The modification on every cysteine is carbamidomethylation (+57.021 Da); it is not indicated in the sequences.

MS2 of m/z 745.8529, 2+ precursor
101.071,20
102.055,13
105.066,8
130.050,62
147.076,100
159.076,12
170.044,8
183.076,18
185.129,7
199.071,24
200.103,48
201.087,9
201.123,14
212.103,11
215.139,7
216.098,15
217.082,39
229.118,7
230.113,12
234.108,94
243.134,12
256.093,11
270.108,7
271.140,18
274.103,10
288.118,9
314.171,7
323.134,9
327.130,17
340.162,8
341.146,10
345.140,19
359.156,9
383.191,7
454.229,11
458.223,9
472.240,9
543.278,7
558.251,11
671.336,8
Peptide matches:
- AQASAELAGTDLESQ (high)
Mods: none
Chemical formula: C60H99N17O27
Protein match: Membrane-associated 30 kD protein-like (Synpcc7942_0794, Q31Q43)
Protein positions: 182-196
Measured neutral mass: 1489.691 Da
Cleavage: one end was not made by the enzyme
Identified fragments:
147.076 y_1+ +Q
234.108 y_2+ +S
200.103 b_2+ +AQ
271.140 b_3+ +A
558.251 b_6+ +SAE
671.336 b_7+ +L
130.050 y_1-NH3+
216.098 y_2-H2O+
217.082 y_2-NH3+
345.140 y_3-H2O+
458.223 y_4-H2O+
183.076 b_2-NH3+
340.162 b_4-H2O+
341.146 b_4-NH3+
159.076 internal AS
185.129 internal LA
201.087 internal AE
201.123 internal DL-CO
212.103 internal ASA-H2O
215.139 internal EL-CO
229.118 internal DL
230.113 internal ASA
243.134 internal EL
256.093 internal GTD-H2O
270.108 internal SAE-H2O
274.103 internal GTD
288.118 internal SAE
314.171 internal AEL
359.156 internal ASAE
101.071 Imm-Q
102.055 Imm-E

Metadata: Species sampled: Synechococcus elongatus PCC 7942 = FACHB-805. The study examines how thylakoid membranes and photosynthetic complexes are formed in the cyanobacterium Synechococcus elongatus PCC 7942. Thylakoid biogenesis was modulated by light: cultures were grown 14 days under growth light or high light, then the high-light culture was moved to low light for 5 days. Thylakoid membrane proteomes were compared across these stages by label-free quantification. Sample conditions: strain: PCC 7942; material: isolated thylakoid membranes; genotype: wild type; medium: BG11; treatment: growth light (40 µmol photons m-2 s-1); time: 14 days. Peptides were produced with trypsin as the protease. Data were collected on Q Exactive.